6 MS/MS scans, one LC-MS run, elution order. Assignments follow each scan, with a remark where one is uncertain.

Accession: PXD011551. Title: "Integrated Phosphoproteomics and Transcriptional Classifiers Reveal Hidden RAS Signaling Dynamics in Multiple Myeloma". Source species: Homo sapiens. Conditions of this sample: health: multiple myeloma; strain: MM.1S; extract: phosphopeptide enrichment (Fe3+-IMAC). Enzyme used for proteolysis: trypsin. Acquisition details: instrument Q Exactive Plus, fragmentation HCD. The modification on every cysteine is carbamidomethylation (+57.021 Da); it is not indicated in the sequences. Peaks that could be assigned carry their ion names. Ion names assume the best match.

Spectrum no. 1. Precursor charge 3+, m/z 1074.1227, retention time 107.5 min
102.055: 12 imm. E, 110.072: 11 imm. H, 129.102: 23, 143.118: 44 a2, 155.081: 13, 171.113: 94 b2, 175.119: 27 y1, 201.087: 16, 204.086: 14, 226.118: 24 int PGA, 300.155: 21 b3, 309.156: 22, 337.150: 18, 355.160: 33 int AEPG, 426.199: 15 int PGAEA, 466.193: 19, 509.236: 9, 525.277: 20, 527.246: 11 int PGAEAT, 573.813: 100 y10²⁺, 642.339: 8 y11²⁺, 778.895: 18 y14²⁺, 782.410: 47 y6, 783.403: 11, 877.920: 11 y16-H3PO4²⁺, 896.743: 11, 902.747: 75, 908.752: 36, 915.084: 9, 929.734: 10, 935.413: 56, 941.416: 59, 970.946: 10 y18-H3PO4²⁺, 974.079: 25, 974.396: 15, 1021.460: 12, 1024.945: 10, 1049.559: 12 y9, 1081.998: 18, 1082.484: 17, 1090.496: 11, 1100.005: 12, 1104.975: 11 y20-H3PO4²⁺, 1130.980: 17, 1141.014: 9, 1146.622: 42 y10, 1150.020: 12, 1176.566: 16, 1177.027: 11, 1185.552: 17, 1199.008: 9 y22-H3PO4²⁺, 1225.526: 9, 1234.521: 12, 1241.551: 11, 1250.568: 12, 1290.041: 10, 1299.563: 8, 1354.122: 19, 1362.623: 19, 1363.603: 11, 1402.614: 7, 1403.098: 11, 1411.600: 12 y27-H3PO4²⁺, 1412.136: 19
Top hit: VAEPGAEATSS(+79.97)TGEES(+79.97)GSEHPPAVPMHNKR at M+1 [uncertain, 45%] / VAEPGAEATSST(+79.97)GEES(+79.97)GSEHPPAVPMHNKR at M+1 [outside chance, 20%] / VAEPGAEATSS(+79.97)TGEESGS(+79.97)EHPPAVPMHNKR at M+1 [outside chance, 5%] / VAEPGAEATS(+79.97)STGEES(+79.97)GSEHPPAVPMHNKR at M+1 [outside chance, 5%]
Localization is not certain.
Observed mass: 3219.346 Da (M+1 peak)

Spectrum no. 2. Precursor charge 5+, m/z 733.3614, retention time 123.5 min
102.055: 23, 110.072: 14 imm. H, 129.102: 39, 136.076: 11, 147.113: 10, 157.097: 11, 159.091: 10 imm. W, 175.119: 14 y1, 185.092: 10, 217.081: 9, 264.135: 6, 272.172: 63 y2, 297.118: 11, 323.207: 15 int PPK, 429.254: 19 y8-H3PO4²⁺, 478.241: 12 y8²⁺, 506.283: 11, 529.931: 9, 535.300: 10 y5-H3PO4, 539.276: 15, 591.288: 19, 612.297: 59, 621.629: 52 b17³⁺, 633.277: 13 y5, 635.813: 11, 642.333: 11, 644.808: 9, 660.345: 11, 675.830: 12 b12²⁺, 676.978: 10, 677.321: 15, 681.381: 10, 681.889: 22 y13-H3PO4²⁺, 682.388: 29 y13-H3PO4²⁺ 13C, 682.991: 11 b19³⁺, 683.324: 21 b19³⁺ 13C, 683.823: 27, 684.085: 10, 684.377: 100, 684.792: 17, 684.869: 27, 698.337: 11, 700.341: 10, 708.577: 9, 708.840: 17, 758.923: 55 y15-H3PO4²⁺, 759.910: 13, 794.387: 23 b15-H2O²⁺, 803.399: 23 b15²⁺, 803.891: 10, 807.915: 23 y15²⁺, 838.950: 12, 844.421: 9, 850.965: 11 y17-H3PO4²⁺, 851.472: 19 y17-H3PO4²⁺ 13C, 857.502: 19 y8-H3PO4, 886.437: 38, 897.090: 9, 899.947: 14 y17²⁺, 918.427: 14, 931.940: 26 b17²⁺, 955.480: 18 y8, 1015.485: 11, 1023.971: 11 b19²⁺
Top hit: ARPSSPSTSWHRPASPCPSPGPGHTLPPKPPS(+79.97)PR at M+2 [probable, 90%]
Elemental formula: C157H243N50O48PS | Calculated monoisotopic mass: 3659.7569 Da | Bonds covered: 8 of 33 | From protein: MAP7 domain-containing protein 1 (MAP7D1, Q3KQU3) | Species: Homo sapiens | Observed mass: 3661.771 Da (M+2 peak)

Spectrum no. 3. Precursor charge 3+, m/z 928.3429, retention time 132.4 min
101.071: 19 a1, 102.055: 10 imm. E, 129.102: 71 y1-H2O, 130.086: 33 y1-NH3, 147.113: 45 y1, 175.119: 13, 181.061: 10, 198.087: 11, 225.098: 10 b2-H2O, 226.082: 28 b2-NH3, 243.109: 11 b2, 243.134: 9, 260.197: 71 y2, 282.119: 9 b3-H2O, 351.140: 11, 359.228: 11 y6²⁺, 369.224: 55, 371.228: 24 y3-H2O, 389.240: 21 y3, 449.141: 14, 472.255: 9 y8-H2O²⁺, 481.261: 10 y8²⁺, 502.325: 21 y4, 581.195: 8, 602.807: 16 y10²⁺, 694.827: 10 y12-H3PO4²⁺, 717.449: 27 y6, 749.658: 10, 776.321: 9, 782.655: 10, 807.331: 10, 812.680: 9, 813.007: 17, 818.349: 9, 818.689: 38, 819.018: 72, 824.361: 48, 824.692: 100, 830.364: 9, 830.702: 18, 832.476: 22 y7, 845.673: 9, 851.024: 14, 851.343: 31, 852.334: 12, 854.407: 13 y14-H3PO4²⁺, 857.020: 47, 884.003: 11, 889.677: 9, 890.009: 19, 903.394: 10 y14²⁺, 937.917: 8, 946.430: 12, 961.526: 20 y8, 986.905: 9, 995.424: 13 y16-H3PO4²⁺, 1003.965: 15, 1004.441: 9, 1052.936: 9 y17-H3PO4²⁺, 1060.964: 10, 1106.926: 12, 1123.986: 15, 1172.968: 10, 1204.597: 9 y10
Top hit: QNGS(+79.97)NDS(+79.97)DRYS(+79.97)DNEEDSKIELK [probable, 90%] / QNGS(+79.97)NDS(+79.97)DRY(+79.97)SDNEEDSKIELK [outside chance, 5%]
Localization is not certain.
Elemental formula: C101H162N31O55P3 | Calculated monoisotopic mass: 2782.0045 Da | Bonds covered: 10 of 21 | From protein: Lamina-associated polypeptide 2, isoforms beta/gamma (TMPO, P42167) | Species: Homo sapiens | Observed mass: 2782.007 Da

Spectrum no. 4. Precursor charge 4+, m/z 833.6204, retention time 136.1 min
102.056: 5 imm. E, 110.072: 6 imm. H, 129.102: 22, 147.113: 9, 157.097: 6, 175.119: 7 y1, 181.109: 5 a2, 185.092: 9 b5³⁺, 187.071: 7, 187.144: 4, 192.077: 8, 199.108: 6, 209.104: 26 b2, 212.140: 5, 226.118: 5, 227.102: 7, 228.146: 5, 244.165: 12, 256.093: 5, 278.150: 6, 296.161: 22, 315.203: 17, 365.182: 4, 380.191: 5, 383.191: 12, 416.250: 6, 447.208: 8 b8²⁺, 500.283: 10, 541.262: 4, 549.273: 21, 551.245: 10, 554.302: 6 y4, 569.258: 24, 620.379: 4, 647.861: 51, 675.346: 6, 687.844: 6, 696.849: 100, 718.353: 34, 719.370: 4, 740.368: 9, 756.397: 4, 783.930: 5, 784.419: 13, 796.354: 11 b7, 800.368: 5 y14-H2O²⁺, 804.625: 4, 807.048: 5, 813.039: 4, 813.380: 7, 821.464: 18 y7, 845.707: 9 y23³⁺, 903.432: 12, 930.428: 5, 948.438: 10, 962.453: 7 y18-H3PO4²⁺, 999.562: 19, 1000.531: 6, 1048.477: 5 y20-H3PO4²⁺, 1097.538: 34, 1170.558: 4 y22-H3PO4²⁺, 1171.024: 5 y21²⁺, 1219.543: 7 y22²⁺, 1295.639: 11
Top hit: AHSEKDQPPFGDSDDSVEADKSS(+79.97)PGIHLER at M+1 [uncertain, 50%] / AHSEKDQPPFGDSDDSVEADKS(+79.97)SPGIHLER at M+1 [outside chance, 10%] / AHSEKDQPPFGDSDDS(+79.97)VEADKSSPGIHLER at M+1 [outside chance, 10%] / AHSEKDQPPFGDS(+79.97)DDSVEADKSSPGIHLER at M+1 [outside chance, 10%]
Localization is not certain.
From protein: Mediator of DNA damage checkpoint protein 1 (MDC1, Q14676) | Species: Homo sapiens | Observed mass: 3330.452 Da (M+1 peak)

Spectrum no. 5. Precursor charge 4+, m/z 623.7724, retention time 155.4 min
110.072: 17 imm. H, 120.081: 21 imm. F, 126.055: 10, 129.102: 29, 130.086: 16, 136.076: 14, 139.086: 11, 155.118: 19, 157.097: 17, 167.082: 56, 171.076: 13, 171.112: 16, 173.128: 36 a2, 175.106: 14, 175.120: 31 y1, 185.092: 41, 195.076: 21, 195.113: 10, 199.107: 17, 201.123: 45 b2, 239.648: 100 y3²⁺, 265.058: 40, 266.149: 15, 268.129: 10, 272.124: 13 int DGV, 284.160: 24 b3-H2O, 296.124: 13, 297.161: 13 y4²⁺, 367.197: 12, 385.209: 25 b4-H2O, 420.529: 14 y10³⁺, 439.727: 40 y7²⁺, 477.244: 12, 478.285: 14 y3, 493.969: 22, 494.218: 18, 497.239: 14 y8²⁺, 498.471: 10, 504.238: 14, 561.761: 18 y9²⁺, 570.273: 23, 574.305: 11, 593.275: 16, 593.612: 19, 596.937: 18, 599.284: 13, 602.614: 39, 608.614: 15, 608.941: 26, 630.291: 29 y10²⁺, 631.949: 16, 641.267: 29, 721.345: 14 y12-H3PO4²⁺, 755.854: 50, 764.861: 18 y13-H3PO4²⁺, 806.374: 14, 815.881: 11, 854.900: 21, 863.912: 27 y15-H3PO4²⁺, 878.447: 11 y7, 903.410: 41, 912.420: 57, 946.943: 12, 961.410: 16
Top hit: LSTTPS(+79.97)PTSS(+79.97)LHEDGVEDFRR at M+1 [uncertain, 40%] / LSTT(+79.97)PSPTSS(+79.97)LHEDGVEDFRR at M+1 [outside chance, 25%] / LST(+79.97)TPSPTSS(+79.97)LHEDGVEDFRR at M+1 [outside chance, 15%]
Localization is not certain.
Observed mass: 2491.060 Da (M+1 peak)

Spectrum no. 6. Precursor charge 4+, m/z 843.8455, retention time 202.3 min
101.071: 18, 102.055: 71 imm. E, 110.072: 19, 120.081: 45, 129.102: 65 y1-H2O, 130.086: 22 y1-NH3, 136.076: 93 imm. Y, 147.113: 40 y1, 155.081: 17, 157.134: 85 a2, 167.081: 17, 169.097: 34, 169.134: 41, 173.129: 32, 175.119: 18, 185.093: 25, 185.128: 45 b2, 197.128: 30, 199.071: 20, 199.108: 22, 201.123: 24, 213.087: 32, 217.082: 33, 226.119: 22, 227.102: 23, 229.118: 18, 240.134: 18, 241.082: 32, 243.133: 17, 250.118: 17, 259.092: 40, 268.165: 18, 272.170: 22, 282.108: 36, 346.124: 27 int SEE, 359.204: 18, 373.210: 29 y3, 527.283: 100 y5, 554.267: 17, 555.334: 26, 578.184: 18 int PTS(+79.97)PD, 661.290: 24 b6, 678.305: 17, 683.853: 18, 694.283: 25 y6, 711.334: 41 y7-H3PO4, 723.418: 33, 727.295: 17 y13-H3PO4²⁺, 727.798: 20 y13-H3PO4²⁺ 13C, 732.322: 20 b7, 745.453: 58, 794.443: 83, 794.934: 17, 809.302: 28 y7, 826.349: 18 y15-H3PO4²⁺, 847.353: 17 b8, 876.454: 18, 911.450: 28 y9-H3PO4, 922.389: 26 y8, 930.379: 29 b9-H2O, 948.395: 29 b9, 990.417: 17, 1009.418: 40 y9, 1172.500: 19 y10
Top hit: ALSEEMADTLEEGSASPTS(+79.97)PDYSLDS(+79.97)PGPEK at M+2 [probable, 90%]
Elemental formula: C134H210N32O63P2S | Calculated monoisotopic mass: 3369.3408 Da | Bonds covered: 13 of 30 | From protein: SAM and SH3 domain-containing protein 3 (SASH3, O75995) | Species: Homo sapiens | Observed mass: 3371.353 Da (M+2 peak)